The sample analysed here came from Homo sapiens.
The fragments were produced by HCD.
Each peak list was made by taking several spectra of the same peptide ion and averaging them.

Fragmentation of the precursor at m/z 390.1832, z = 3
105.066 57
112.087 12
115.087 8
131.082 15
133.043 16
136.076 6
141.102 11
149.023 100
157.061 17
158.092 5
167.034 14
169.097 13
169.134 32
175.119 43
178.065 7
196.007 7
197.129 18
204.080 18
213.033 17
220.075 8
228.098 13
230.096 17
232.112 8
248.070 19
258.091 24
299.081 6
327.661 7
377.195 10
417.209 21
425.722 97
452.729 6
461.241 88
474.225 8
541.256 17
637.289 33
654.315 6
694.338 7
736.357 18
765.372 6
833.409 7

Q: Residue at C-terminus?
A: Arginine, symbol R.

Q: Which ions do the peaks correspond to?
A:
175.119,y(1)
654.315,y(4)
327.661,y(4)++
377.195,y(5)++
425.722,y(6)++
461.241,y(7)++
541.256,y(8)++
248.070,b(2)
158.092,y(1)-NH3
474.225,y(3)-NH3
637.289,y(4)-NH3
736.357,y(5)-NH3
833.409,y(6)-NH3
417.209,y(6)-NH3++
452.729,y(7)-NH3++
220.075,a(2)
141.102,int AP-CO
169.097,int AP
169.134,int PV-CO
197.129,int PV
112.087,R-NH3 immonium
133.043,C(cam) immonium
136.076,Y immonium

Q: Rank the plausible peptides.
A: SC(cam)APVYC(cam)RR (firm, 99%)